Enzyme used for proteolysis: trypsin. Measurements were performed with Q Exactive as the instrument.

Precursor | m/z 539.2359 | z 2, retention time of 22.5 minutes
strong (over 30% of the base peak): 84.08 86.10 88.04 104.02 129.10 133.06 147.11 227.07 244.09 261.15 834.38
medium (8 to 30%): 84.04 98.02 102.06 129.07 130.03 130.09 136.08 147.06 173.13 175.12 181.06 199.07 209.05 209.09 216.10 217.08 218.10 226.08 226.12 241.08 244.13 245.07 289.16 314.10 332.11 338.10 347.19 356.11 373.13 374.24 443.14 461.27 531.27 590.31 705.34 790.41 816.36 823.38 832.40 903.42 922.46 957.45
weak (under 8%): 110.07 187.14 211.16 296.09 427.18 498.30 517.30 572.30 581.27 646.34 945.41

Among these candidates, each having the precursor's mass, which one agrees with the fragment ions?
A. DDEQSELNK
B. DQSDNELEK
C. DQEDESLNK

Final answer: C, DQEDESLNK.

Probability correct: 99%
Interpreted peaks:
mz,ion
84.04,Imm-E-H2O
84.08,Imm-K-NH3
86.10,Imm-L/I
88.04,a1
102.06,Imm-E
129.10,y1-H2O
130.09,y1-NH3
147.11,y1
216.10,a2
226.08,b2-H2O
227.07,b2-NH3
244.09,b2
244.13,y2-NH3
261.15,y2
314.10,internal DES-H2O
332.11,internal DES
356.11,b3-NH3
373.13,b3
374.24,y3
461.27,y4
572.30,y5-H2O
590.31,y5
705.34,y6
816.36,y7-H2O
834.38,y7
945.41,y8-NH3